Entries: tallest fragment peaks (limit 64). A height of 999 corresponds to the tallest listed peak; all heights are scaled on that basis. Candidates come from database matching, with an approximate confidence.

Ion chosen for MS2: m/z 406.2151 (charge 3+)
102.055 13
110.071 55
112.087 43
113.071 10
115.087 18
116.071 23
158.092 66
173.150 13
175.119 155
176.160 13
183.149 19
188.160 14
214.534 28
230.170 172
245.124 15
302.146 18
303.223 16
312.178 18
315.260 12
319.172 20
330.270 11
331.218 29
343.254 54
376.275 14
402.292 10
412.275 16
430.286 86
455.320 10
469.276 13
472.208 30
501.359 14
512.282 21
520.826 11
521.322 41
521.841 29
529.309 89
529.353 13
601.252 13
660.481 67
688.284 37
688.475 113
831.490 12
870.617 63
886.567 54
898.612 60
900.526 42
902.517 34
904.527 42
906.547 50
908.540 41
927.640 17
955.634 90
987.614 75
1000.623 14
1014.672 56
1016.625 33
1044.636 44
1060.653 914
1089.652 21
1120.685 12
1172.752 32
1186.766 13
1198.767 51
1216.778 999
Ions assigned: 230.17 tag ion | 175.12 y1 | 430.29 b2 | 158.09 y1-NH3 | 110.07 H immonium | 343.25 b1 | 112.09 R-NH3 immonium | 688.28 y5 | 472.21 y3 | 312.18 y2 | 412.28 b2-H2O | 501.36 a3 | 601.25 y4 | 102.06 E immonium | 529.35 b3 | 315.26 a1 | 402.29 a2
Proposed sequence: (tmt)-LSVSEC(cam)HR (prob. 90%)
Formula: C47[13C]4H86N15[15N]O16S; Matched intensity: 19%; Cleavages seen: 7 of 7; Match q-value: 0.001; Taxon: Homo sapiens; Measured neutral mass: 1215.623 Da; Order not shown by the fragments: none

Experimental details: Derived from Homo sapiens. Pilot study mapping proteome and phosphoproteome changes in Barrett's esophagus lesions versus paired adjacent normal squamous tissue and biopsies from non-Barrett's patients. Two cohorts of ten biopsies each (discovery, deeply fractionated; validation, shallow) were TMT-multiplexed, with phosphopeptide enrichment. Conditions of this sample: material: esophageal biopsy; multiplexed: Barrett's esophagus, paired adjacent normal and non-Barrett's control biopsies. The proteins had been digested by trypsin. The mass spectrometer used for acquisition was Q Exactive HF-X. Note that fragments of known charge are reported as if singly charged.